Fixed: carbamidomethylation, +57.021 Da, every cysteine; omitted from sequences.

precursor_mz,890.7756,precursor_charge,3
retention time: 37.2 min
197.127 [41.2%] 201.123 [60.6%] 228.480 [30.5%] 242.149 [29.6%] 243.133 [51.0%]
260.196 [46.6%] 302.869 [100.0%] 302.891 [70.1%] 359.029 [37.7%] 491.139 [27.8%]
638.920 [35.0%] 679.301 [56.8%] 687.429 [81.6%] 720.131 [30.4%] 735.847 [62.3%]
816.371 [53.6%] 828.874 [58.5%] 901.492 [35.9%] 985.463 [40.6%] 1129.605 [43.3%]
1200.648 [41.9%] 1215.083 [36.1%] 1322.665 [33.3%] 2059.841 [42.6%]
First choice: KLEGDASDFHEQIADLQ(deam)AQIAELK
Match confidence: likely
Other possibilities: KLEGDASDFHEQIADLQAQ(deam)IAELK, unlikely
Positional isomers that this scan does not fully resolve.
Protein: Myosin-11 (Myh11, O08638)
Protein positions: 1059-1082
Measured neutral mass: 2669.305 Da
Fragment annotation, taking the likeliest candidate: 735.85 b13++, 828.87 b15++, 679.30 b12++, 816.37 b8+, 243.13 int(LE), 260.20 y2+, 1129.61 y10+, 1200.65 y11+, 985.46 b18++, 1215.08 y22++, 901.49 y8+, 242.15 int(QI)

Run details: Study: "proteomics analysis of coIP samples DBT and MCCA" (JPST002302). organism=Mus musculus. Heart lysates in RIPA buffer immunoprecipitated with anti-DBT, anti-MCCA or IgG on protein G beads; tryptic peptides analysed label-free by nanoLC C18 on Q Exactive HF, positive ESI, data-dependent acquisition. The sample: genotype: wild type; treatment: anti-MCCA antibody pull-down. Protease: trypsin. Acquired with HCD fragmentation.